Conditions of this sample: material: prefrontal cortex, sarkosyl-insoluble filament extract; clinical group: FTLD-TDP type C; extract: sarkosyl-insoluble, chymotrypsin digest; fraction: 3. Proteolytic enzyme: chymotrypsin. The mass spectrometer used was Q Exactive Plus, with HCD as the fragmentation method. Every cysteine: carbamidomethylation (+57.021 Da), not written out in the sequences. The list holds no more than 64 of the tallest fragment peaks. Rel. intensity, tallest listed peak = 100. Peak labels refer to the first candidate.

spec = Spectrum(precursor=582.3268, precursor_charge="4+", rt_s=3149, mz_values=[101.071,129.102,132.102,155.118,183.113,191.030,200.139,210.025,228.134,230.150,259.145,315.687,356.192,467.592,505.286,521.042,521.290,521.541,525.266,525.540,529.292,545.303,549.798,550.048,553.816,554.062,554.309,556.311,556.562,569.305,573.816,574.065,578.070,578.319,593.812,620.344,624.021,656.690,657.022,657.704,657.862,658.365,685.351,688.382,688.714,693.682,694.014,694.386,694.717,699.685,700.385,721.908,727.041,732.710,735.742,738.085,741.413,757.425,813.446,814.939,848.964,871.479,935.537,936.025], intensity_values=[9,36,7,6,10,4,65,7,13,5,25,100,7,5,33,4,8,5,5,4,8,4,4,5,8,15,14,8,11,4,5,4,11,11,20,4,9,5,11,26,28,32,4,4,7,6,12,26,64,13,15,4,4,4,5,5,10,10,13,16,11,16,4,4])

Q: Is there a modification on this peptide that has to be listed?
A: None.

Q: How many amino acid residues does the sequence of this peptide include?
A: The peptide is 20 residues long.

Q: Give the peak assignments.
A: y1 +L at 132.102, y5(2+) at 315.687, y9(2+) at 529.292, y10(2+) +E at 593.812, y11(2+) +K at 657.862, y12(2+) +K at 721.908, y13(2+) +A at 757.425, y13(3+) at 505.286, y14(2+) +D at 814.939, y15(2+) +I at 871.479, y16(2+) +K at 935.537, y16(3+) at 624.021, y17(3+) +T at 657.704, y18(3+) +Q at 700.385, y19(3+) +L at 738.085, y19(4+) at 553.816, b2 +NL at 228.134, b3 +Q at 356.192, b7 at 813.446, b15(2+) at 848.964, a2 at 200.139, precursor-NH3(4+) at 578.070, TK internal at 230.150, imm Q at 101.071, precursor-NH3(4+)+i at 578.319, y11(2+)+i at 658.365

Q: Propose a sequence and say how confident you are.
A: NLQTKIDAKKEQLADARRDL
Confidence: almost certain, 99%
Could also be: nothing close